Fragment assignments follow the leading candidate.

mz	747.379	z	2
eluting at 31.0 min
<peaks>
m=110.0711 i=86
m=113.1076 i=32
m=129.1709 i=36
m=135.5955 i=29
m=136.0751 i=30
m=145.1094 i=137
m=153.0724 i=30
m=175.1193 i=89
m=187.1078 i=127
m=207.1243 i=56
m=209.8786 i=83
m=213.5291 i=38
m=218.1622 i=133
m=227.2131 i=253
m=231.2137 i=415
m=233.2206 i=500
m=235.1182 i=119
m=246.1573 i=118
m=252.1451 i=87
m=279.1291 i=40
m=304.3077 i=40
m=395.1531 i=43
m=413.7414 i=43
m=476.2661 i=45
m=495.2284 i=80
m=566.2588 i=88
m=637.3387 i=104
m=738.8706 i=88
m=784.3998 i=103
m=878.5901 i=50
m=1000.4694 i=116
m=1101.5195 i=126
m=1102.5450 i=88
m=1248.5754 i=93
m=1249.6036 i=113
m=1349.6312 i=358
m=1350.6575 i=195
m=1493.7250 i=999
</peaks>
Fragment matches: [(110.0711, "Imm-H"), (145.1094, "whole tag"), (175.1193, "y(1)"), (218.1622, "a(1)"), (246.1573, "b(1)"), (476.2661, "b(3)-H2O"), (637.3387, "y(5)"), (738.8706, "prec-NH3²⁺"), (784.3998, "y(6)"), (1000.4694, "y(8)"), (1101.5195, "y(9)"), (1248.5754, "y(10)")]
First choice: (+144.10)-TFTSEFPHVER
How sure: 99%
Mods: an iTRAQ 4-plex tag on the N-terminus | Molecular formula: C65[13C]3H100N17[15N]O20 | Monoisotopic mass: 1492.7432 Da | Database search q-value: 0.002 | Order not fixed by the main ion series: S4-E5, P7-E10

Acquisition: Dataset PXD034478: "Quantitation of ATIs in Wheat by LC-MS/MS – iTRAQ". Organisms in this study: Triticum aestivum and Triticum turgidum subsp. durum. Flour extracted with 50% 1-propanol/Tris/DTT (total extractable protein), acetone precipitation, trypsin digestion, iTRAQ 4-plex labelling, high-pH RP fractionation into 12 fractions, nanoLC on PepMap C18 with Q Exactive HF DDA. Experimental condition: material: wholemeal flour (grain); extract: total extractable protein (50% 1-propanol, Tris-HCl, DTT), tryptic peptides; itraq mix: control cultivar (114, 116) and ATI-silenced line (115, 117). Cleavage enzyme: trypsin. Instrument used: Q Exactive HF.